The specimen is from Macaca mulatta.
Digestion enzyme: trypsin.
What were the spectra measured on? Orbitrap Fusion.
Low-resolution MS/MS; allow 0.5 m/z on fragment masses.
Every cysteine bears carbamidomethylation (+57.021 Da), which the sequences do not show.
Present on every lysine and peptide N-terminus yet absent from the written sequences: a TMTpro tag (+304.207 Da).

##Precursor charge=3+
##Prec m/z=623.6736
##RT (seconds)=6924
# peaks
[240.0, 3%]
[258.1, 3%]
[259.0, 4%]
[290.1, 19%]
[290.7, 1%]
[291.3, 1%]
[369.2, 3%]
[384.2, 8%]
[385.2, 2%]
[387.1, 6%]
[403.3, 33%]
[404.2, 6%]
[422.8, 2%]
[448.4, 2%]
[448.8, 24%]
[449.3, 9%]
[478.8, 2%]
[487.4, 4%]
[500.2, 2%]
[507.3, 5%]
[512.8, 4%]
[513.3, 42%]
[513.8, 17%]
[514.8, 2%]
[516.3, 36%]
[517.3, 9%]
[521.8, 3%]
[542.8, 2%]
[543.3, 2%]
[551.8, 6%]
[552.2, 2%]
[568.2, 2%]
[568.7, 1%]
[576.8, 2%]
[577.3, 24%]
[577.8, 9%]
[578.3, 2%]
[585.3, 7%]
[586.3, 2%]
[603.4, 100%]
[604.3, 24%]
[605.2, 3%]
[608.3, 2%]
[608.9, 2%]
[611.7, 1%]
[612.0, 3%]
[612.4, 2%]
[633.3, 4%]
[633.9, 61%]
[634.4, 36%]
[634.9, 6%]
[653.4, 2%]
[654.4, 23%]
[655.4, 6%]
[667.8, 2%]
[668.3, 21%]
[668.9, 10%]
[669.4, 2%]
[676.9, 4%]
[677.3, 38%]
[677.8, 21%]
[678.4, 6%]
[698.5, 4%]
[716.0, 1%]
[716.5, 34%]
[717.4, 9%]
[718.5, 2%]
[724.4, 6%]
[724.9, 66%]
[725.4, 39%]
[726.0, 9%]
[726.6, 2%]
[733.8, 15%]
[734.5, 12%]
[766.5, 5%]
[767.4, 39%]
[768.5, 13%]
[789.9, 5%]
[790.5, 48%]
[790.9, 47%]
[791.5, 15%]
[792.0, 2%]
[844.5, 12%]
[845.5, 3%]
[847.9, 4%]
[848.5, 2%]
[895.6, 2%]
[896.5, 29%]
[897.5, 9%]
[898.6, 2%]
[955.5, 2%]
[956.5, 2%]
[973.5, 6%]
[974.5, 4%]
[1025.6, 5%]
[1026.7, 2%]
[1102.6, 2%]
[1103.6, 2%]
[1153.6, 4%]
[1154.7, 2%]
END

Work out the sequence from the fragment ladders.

For the precursor at m/z 623.6736 in charge state 3+, the neutral mass is 1867.999 Da.

y series, reading in from the C-terminus, initial value water plus a proton (19.018):
y2 290.1: +271.1 = a gap that could be D + R
y3 403.3: +113.2 = L/I
y4 516.3: +113.0 = L/I
y5 603.4: +87.1 = S
y6 716.5: +113.1 = L/I
y7 844.5: +128.0 = Q
y8 973.5: +129.0 = E
y9 1102.6: +129.1 = E
Last y ion to whole peptide (MH+): 766.4 = unidentified residues

b series (read from the N-terminus; start 1.007, a proton):
b2 507.3: +506.3 = a gap that could be A + M, or D + S, or T + T, after taking off the terminal +304.21
b3 654.4: +147.1 = F
b4 767.4: +113.0 = L/I
b5 896.5: +129.1 = E
b6 1025.6: +129.1 = E
b7 1153.6: +128.0 = Q

Partial sequence: [506.3]FLEEQLSLL[271.1]. L is written for L/I.

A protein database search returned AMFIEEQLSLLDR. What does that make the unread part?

[+304.2071]-AM weighs 506.285, for the gap of 506.3.
DR weighs 271.128, for the gap of 271.1.
Calculated mass 1868.004 Da; observed 1867.999 Da.

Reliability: 0.99
Fragment annotation: 290.1 -> y2+; 403.3 -> y3+; 516.3 -> y4+; 603.4 -> y5+; 716.5 -> y6+; 844.5 -> y7+; 973.5 -> y8+; 487.4 -> y8++; 1102.6 -> y9+; 551.8 -> y9++; 608.3 -> y10++; 507.3 -> b2+; 654.4 -> b3+; 767.4 -> b4+; 896.5 -> b5+; 448.8 -> b5++; 1025.6 -> b6+; 513.3 -> b6++; 1153.6 -> b7+; 577.3 -> b7++; 633.9 -> b8++; 677.3 -> b9++; 733.8 -> b10++; 790.5 -> b11++; 847.9 -> b12++; 585.3 -> y5-H2O+; 956.5 -> y8-NH3+; 668.3 -> b9-H2O++; 724.9 -> b10-H2O++; 404.2 -> y3+ isotope; 517.3 -> y4+ isotope; 586.3 -> y5-H2O+ isotope; 604.3 -> y5+ isotope; 655.4 -> b3+ isotope; 717.4 -> y6+ isotope; 768.5 -> b4+ isotope; 845.5 -> y7+ isotope; 897.5 -> b5+ isotope; 974.5 -> y8+ isotope; 1026.7 -> b6+ isotope; 1103.6 -> y9+ isotope; 1154.7 -> b7+ isotope